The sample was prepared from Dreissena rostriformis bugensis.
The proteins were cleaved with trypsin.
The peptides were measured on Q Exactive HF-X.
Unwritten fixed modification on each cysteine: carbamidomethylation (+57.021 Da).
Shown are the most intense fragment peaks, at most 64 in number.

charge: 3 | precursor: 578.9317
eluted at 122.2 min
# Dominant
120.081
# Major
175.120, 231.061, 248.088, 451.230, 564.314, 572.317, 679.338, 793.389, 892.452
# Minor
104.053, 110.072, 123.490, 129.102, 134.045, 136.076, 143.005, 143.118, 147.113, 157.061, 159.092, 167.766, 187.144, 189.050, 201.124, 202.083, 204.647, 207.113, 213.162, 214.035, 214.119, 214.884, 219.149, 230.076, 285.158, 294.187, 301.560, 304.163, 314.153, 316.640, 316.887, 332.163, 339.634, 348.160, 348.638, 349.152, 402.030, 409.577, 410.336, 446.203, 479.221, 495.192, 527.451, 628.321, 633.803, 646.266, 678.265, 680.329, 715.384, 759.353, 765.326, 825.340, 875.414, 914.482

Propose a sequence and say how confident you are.
M[Oxidation]SIM[Oxidation]NSFVNDIFER - near certain, 99%

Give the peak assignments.
104.05 [imm M], 120.08 [imm F], 175.12 [y1], 201.12 [internal SI], 202.08 [internal NS], 214.12 [internal VN], 230.08 [internal ND], 304.16 [y2], 348.16 [b3], 349.15 [internal NSF], 451.23 [y3], 495.19 [b4], 564.31 [y4], 678.27 [b6-H2O], 679.34 [y5], 793.39 [y6], 825.34 [b7-H2O], 875.41 [y7-NH3], 892.45 [y7]

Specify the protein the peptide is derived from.
Histone H2B (DPMN_194676, A0A9D3XW91, Dreissena polymorpha), residues 58 to 71; it is shared, with other genes numbering 3.